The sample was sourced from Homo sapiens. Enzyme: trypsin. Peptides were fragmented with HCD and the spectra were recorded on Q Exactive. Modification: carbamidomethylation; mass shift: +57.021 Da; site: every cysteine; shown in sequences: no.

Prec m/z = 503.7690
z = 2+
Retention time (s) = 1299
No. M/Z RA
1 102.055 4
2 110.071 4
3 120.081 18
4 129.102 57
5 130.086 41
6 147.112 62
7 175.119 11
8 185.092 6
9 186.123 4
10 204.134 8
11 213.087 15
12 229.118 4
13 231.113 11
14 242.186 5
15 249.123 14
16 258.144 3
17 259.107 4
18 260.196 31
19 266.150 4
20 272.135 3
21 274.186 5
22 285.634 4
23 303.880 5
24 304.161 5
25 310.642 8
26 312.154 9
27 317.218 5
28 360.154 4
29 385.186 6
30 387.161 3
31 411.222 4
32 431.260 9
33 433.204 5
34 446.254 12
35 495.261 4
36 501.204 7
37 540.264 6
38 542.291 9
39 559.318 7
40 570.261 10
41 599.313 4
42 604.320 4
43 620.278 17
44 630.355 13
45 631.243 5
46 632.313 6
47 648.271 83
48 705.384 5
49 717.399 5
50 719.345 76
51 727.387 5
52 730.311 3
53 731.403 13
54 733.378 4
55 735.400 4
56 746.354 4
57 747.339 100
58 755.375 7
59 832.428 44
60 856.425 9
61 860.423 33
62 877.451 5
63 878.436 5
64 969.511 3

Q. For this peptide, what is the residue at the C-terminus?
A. That is lysine (K).

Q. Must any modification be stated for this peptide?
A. Nope.

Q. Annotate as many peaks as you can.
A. 147.112: y1; 260.196: y2; 735.400: y7; 446.254: y8++; 272.135: b2; 387.161: b3; 501.204: b5; 648.271: b6; 747.339: b7; 860.423: b8; 129.102: y1-H2O; 130.086: y1-NH3; 242.186: y2-H2O; 631.243: b6-NH3; 730.311: b7-NH3; 620.278: a6; 719.345: a7; 832.428: a8; 120.081: immonium F

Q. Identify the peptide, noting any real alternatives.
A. DRDGGFVLK
How sure: 99%

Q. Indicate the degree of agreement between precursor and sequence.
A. The m/z should be 503.7694 in theory, so the error is -0.9 ppm.

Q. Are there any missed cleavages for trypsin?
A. 1, on the C-terminal side of R2.

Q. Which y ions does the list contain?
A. y1, y2, y7 and y8.